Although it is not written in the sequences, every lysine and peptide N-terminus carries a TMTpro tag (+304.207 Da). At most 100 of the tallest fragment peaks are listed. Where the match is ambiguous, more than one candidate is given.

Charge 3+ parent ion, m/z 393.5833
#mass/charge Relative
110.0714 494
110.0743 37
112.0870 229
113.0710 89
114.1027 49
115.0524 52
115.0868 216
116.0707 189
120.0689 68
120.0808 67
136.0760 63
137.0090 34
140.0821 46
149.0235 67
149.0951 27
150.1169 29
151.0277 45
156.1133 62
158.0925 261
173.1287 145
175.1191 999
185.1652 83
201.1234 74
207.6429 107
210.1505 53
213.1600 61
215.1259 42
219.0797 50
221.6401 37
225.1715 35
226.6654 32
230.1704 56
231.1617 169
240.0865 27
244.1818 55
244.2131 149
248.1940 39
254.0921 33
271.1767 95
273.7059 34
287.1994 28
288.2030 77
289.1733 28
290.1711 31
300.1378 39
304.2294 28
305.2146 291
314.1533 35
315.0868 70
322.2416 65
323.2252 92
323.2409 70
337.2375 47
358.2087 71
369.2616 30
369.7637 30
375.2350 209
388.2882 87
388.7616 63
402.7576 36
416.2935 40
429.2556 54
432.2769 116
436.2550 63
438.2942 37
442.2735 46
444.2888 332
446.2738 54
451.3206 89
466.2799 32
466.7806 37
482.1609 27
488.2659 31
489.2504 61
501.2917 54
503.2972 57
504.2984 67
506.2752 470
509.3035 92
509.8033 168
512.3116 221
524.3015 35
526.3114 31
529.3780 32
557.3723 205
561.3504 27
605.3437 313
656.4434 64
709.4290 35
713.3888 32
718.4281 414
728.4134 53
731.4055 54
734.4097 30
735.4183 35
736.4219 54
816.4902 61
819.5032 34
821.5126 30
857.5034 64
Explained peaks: 175.1191 -> y1 +R; 288.2030 -> y2 +I; 375.2350 -> y3 +S; 506.2752 -> y4 +M; 605.3437 -> y5 +V; 718.4281 -> y6 +L; 231.1617 -> b1 2+ +R; 337.2375 -> b3 2+ +LV; 402.7576 -> b4 2+ +M; 446.2738 -> b5 2+ +S; 158.0925 -> y1-NH3; 271.1767 -> y2-NH3; 358.2087 -> y3-NH3; 488.2659 -> y4-H2O; 489.2504 -> y4-NH3; 557.3723 -> b2-NH3; 656.4434 -> b3-NH3; 112.0870 -> immonium R-NH3; 305.2146 -> intact tag
Peptide: RLVMSIR
Conf.: firm
Precursor error: -0.8 ppm
Intensity explained: 42%
Bonds covered: 6 of 6
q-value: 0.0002
Precursor neutral mass: 1177.728 Da
Stretches of unproven order: none

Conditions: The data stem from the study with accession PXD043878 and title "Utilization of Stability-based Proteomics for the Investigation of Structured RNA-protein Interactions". Sample organism: Homo sapiens. Sample conditions: strain: LNCaP; material: nuclear lysate. The protein sample was treated with trypsin for digestion. Instrument: Orbitrap Exploris 480; fragmentation: HCD.